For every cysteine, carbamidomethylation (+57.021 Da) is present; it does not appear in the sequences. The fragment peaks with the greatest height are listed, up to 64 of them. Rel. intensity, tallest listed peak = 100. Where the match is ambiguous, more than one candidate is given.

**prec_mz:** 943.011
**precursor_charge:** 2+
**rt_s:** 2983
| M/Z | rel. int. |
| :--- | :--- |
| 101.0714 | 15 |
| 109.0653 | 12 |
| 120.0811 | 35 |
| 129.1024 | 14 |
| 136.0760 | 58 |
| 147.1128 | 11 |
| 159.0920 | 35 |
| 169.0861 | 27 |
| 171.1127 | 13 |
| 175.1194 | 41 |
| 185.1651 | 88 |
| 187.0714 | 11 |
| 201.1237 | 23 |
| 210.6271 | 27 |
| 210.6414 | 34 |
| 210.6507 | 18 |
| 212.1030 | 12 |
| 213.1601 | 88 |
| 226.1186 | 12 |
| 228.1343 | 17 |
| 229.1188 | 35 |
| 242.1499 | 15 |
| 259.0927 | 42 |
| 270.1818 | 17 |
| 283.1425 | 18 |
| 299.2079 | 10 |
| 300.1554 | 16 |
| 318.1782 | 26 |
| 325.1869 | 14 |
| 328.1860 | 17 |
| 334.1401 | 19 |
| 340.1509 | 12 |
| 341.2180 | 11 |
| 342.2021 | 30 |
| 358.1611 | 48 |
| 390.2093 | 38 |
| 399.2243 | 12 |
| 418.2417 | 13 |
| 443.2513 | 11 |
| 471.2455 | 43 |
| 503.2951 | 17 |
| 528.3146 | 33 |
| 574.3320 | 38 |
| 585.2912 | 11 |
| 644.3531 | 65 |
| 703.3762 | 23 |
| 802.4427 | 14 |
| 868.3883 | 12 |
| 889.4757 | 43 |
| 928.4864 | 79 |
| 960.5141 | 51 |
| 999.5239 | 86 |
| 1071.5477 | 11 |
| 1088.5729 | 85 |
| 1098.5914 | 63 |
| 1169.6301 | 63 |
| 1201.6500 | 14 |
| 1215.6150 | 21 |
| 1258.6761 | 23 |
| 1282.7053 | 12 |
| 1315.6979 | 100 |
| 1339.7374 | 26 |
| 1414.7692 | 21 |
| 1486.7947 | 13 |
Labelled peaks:
175.1194,y1
390.2093,y3
503.2951,y4
574.3320,y5
703.3762,y6
802.4427,y7
889.4757,y8
960.5141,y9
1088.5729,y10
1201.6500,y11
1258.6761,y12
1315.6979,y13
1414.7692,y14
213.1601,b2
342.2021,b3
471.2455,b4
1071.5477,y10-NH3
185.1651,a2
443.2513,a4
228.1343,GGI internal
300.1554,VEA internal
340.1509,VEE-H2O internal
358.1611,VEE internal
101.0714,imm. Q
Best match: LVEEVGGIQASVEALSQR, probability 99%
Formula: C80H137N23O29 | Theoretical neutral mass: 1883.9953 Da | Explained intensity: 45% | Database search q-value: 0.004 | Precursor neutral mass: 1884.007 Da

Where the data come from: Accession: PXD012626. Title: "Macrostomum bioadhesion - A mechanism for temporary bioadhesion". Sample: Macrostomum lignano. The sample: strain: DV1; material: tail tissue; extract: deglycosylated. The protease here was trypsin. Recorded with HCD fragmentation (instrument: Q Exactive).